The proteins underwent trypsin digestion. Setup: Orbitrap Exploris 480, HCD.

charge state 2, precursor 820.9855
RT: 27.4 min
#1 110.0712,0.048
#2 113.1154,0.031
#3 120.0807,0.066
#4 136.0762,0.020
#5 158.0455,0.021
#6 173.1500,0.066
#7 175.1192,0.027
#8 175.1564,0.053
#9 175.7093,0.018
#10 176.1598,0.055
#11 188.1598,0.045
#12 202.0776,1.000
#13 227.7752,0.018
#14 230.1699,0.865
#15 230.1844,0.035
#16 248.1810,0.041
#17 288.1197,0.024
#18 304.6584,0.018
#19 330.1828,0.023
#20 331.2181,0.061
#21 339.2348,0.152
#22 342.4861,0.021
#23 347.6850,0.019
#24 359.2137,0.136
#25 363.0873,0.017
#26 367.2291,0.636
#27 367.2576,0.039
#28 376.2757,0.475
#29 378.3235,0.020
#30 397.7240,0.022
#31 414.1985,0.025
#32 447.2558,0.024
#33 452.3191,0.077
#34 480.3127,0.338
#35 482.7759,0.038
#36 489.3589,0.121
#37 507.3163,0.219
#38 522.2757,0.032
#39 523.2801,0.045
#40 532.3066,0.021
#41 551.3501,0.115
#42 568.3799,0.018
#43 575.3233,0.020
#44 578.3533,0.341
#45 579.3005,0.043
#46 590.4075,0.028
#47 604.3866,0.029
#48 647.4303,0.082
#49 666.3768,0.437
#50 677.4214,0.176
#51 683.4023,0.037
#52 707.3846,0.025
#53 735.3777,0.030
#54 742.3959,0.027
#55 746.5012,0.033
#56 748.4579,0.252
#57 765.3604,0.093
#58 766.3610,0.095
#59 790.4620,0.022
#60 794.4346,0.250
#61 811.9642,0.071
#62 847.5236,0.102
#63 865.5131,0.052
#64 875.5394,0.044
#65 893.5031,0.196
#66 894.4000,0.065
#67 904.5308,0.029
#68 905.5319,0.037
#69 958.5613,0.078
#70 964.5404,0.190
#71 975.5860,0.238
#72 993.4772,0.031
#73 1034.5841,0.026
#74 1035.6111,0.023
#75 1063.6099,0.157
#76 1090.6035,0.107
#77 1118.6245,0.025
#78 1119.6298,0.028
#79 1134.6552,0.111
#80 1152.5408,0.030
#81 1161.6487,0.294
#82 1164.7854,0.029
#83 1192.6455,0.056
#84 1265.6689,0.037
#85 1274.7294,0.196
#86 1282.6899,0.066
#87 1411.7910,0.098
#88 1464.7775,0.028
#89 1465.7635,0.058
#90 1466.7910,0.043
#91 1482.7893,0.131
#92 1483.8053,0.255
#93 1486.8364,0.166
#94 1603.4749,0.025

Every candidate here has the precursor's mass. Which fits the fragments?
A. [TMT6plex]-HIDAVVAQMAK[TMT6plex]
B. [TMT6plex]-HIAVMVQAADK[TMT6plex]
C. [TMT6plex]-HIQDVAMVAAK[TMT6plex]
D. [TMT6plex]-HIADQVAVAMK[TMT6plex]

Candidate D. A count of matched b and y ions gives 11 for A, 8 for B, 9 for C and 23 for D.

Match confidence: 90%
Marked peaks: 110.07 [imm. H]; 230.17 [intact tag]; 339.23 [a1]; 367.23 [b1]; 376.28 [y1]; 397.72 [b5²⁺]; 414.20 [internal ADQV]; 447.26 [b6²⁺]; 452.32 [a2]; 480.31 [b2]; 482.78 [b7²⁺]; 507.32 [y2]; 532.31 [b8²⁺]; 551.35 [b3]; 578.35 [y3]; 666.38 [b4]; 677.42 [y4]; 748.46 [y5]; 794.43 [b5]; 847.52 [y6]; 865.51 [a6]; 893.50 [b6]; 958.56 [y7-NH3]; 964.54 [b7]; 975.59 [y7]; 1035.61 [a8]; 1063.61 [b8]; 1090.60 [y8]; 1134.66 [b9]; 1161.65 [y9]; 1274.73 [y10]